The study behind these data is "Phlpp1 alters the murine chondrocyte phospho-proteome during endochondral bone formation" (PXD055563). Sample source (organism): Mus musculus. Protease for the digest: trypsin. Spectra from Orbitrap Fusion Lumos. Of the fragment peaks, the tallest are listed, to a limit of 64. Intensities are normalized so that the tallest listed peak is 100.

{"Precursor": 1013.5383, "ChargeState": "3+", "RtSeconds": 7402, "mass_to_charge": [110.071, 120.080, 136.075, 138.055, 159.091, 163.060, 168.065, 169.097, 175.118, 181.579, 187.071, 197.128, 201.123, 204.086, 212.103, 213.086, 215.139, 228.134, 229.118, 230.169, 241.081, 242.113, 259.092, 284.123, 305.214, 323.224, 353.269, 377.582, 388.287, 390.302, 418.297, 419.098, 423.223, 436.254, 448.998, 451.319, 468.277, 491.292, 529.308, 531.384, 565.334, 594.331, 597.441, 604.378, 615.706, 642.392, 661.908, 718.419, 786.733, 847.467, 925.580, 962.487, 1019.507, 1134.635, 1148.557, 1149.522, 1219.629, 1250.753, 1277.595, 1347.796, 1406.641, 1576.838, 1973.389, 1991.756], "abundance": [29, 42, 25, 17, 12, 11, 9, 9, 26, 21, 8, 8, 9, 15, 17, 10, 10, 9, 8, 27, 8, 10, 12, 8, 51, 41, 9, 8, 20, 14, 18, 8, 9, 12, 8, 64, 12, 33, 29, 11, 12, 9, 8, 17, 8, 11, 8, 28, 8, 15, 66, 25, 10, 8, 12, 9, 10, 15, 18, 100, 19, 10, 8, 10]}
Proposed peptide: [+304.2071]-WINEDGEEELATPPLDGIILPGVTR
P(correct): 0.99
Not ruled out: none
Theoretical neutral mass: 3037.5933 Da
Precursor mass error: -0.1 ppm
From protein: Branched-chain-amino-acid aminotransferase, cytosolic (Bcat1, P24288)
Observed mass: 3037.593 Da
Specificity: one end was not made by the enzyme
Order not shown by the fragments: L10-T12, P14-D16, G17-I19, P21-T24
Matched peaks: 175.118 is y1, 529.308 is y5, 642.392 is y6, 925.580 is y9, 1250.753 is y12, 1347.796 is y13, 491.292 is b1, 604.378 is b2, 718.419 is b3, 847.467 is b4, 962.487 is b5, 1019.507 is b6, 1148.557 is b7, 1277.595 is b8, 1406.641 is b9, 423.223 is int(PPLD), 159.091 is immonium W, 305.214 is tag ion